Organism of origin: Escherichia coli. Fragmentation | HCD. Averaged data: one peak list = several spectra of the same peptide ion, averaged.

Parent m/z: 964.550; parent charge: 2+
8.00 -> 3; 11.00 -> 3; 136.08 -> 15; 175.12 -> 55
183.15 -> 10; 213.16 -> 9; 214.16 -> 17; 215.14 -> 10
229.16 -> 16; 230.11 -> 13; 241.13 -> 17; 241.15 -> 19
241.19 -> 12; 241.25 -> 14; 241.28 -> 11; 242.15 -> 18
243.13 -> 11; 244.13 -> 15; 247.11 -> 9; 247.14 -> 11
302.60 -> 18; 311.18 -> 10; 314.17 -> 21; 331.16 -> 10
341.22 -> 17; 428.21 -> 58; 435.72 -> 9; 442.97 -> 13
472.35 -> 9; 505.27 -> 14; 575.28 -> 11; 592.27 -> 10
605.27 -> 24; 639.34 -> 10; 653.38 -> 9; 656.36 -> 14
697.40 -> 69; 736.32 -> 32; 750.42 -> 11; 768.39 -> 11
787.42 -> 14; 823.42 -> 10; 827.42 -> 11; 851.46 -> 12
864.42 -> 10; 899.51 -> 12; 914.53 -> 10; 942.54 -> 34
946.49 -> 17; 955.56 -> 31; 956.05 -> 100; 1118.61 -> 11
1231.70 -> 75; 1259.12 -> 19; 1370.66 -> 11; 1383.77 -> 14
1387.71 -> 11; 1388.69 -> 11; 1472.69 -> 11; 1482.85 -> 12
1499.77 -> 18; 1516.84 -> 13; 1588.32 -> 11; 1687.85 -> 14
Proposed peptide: RLAAGIDLGTTNSLVATVR [90%]
Theoretical neutral mass: 1927.0851 Da; Intensity explained: 40%; Bonds covered: 7 of 18; Protein match: Chaperone protein HscA (hscA, P0A6Z1); Protein positions: 19-37; Protein's organism: Escherichia coli; Residues the ladder does not order: R1-A3, G5-D7, G9-L14, A16-V18
Peak identities:
8.00 -> 3 [unknown]; 11.00 -> 3 [unknown]; 136.08 -> 15 [unknown]; 175.12 -> 55 [y1]
183.15 -> 10 [unknown]; 213.16 -> 9 [unknown]; 214.16 -> 17 [unknown]; 215.14 -> 10 [unknown]
229.16 -> 16 [unknown]; 230.11 -> 13 [unknown]; 241.13 -> 17 [unknown]; 241.15 -> 19 [unknown]
241.19 -> 12 [unknown]; 241.25 -> 14 [unknown]; 241.28 -> 11 [unknown]; 242.15 -> 18 [int(AGI)]
243.13 -> 11 [unknown]; 244.13 -> 15 [unknown]; 247.11 -> 9 [unknown]; 247.14 -> 11 [unknown]
302.60 -> 18 [unknown]; 311.18 -> 10 [unknown]; 314.17 -> 21 [unknown]; 331.16 -> 10 [unknown]
341.22 -> 17 [b3]; 428.21 -> 58 [unknown]; 435.72 -> 9 [unknown]; 442.97 -> 13 [unknown]
472.35 -> 9 [unknown]; 505.27 -> 14 [unknown]; 575.28 -> 11 [unknown]; 592.27 -> 10 [unknown]
605.27 -> 24 [unknown]; 639.34 -> 10 [unknown]; 653.38 -> 9 [unknown]; 656.36 -> 14 [unknown]
697.40 -> 69 [b7]; 736.32 -> 32 [unknown]; 750.42 -> 11 [y15-NH3(2+)]; 768.39 -> 11 [unknown]
787.42 -> 14 [unknown]; 823.42 -> 10 [unknown]; 827.42 -> 11 [unknown]; 851.46 -> 12 [unknown]
864.42 -> 10 [unknown]; 899.51 -> 12 [unknown]; 914.53 -> 10 [unknown]; 942.54 -> 34 [y9-H2O]
946.49 -> 17 [unknown]; 955.56 -> 31 [parent-H2O(2+)]; 956.05 -> 100 [parent-NH3(2+)]; 1118.61 -> 11 [y11]
1231.70 -> 75 [y12]; 1259.12 -> 19 [unknown]; 1370.66 -> 11 [unknown]; 1383.77 -> 14 [b14]
1387.71 -> 11 [unknown]; 1388.69 -> 11 [unknown]; 1472.69 -> 11 [unknown]; 1482.85 -> 12 [b15]
1499.77 -> 18 [unknown]; 1516.84 -> 13 [y15]; 1588.32 -> 11 [unknown]; 1687.85 -> 14 [unknown]